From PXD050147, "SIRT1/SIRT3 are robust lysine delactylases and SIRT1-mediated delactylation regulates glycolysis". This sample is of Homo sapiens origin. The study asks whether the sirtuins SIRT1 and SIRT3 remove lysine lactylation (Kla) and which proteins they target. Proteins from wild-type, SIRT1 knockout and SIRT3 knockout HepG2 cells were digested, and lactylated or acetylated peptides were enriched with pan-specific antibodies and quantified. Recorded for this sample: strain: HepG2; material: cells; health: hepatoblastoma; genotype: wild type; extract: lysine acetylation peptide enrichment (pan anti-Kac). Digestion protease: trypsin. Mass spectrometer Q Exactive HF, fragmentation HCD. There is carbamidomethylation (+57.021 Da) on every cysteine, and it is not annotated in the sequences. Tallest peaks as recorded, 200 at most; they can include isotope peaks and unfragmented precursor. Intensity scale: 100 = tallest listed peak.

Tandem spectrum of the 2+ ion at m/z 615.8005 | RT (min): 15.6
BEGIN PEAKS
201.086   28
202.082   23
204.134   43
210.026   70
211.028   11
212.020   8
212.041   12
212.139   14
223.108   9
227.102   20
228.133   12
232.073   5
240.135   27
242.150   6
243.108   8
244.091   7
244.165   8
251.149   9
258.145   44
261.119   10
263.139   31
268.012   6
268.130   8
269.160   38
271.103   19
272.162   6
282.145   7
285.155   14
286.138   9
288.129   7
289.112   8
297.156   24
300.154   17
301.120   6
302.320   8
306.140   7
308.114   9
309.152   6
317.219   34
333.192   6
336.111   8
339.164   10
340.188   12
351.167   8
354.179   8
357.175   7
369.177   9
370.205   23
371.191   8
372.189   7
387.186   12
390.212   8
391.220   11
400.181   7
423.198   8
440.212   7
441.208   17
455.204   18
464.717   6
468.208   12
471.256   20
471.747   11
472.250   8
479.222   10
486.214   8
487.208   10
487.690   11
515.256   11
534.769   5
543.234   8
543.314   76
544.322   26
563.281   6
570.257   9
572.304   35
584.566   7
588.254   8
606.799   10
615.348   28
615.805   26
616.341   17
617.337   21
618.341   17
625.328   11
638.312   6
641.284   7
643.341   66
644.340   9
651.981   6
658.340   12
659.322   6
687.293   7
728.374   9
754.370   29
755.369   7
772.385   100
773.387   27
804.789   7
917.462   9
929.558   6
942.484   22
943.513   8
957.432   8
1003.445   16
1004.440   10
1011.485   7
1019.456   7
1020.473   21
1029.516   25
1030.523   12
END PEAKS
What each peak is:
269.160  y2
370.205  y3
471.256  y4
572.304  y5
643.341  y6
772.385  y7
942.484  y8
471.747  y8^2+
1029.516  y9
515.256  y9^2+
202.082  b3
289.112  b4
588.254  b6
251.149  y2-18
625.328  y6-18
754.370  y7-18
534.769  y10-18^2+
563.281  y11-18^2+
271.103  b4-18
441.208  b5-18
570.257  b6-18
641.284  b7-18
261.119  a4
606.799  precursor-18^2+
369.177  internal SK(ac)E-18
371.191  internal K(ac)EA
372.189  internal GGSK(ac)
387.186  internal SK(ac)E
472.250  y8^2+ isotope
644.340  y6 isotope
755.369  y7-18 isotope
773.387  y7 isotope
1030.523  y9 isotope
Likeliest peptide: SGGSK(ac)EATTTLH - 0.99
Molecular formula: C50H83N15O21
Theoretical neutral mass: 1229.5888 Da
Cleavages seen: 8 of 11
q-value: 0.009
Taxon: Homo sapiens
Order taken from the database: S1-G3, L11-H12